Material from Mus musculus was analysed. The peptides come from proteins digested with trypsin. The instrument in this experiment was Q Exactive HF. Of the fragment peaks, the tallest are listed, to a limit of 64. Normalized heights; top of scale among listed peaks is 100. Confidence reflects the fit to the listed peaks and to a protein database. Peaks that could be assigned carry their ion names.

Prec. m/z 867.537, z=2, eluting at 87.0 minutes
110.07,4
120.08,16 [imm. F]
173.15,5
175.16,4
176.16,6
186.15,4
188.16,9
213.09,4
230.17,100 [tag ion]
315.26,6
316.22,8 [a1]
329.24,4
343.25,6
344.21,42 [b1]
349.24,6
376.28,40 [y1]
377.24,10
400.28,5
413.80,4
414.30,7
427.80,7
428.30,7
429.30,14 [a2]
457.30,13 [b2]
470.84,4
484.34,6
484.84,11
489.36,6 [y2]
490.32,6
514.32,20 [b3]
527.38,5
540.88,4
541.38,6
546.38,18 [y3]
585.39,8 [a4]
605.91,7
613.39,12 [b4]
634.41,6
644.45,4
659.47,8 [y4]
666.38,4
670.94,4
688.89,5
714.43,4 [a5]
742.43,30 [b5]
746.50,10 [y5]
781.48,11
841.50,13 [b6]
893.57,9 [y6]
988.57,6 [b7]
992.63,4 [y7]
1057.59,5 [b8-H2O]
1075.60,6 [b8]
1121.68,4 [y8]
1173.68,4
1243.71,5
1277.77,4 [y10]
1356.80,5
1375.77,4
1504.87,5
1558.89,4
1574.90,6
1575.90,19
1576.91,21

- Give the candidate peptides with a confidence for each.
  [TMT6plex]-NIGVEVFSLGIK[TMT6plex] (very strong, 99%)

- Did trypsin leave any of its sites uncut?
  Missed sites: 0.